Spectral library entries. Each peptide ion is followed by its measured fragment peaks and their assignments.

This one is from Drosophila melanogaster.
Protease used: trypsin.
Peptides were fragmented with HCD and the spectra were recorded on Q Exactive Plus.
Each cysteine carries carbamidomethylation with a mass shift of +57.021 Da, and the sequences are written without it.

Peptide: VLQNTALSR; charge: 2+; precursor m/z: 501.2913
72.081 : 77 (imm V);
84.044 : 10 (imm Q-NH3);
86.096 : 100 (imm L/I);
92.016 : 7;
99.080 : 11;
101.071 : 50 (imm Q);
102.091 : 50;
178.053 : 29;
185.164 : 96 (a2);
210.025 : 10;
213.160 : 34 (b2);
446.270 : 11 (y4);
547.316 : 12 (y5);
661.361 : 25 (y6);
789.418 : 28 (y7)
Certainty: confident, 99%

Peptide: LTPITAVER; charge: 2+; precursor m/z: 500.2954
70.065 : 87 (imm P);
85.010 : 9;
86.096 : 63 (imm L/I);
87.044 : 6;
92.016 : 11;
102.091 : 8;
121.772 : 6;
134.993 : 9;
142.123 : 27;
169.133 : 6;
176.020 : 7;
178.052 : 7;
183.149 : 100 (int PI-CO);
187.144 : 52 (a2);
210.024 : 21;
211.144 : 49 (int PI);
215.138 : 24 (b2);
228.958 : 7;
393.225 : 7 (y7++);
474.262 : 18 (y4);
575.315 : 92 (y5);
678.116 : 7;
688.399 : 22 (y6);
785.449 : 38 (y7)
Certainty: confident, 99%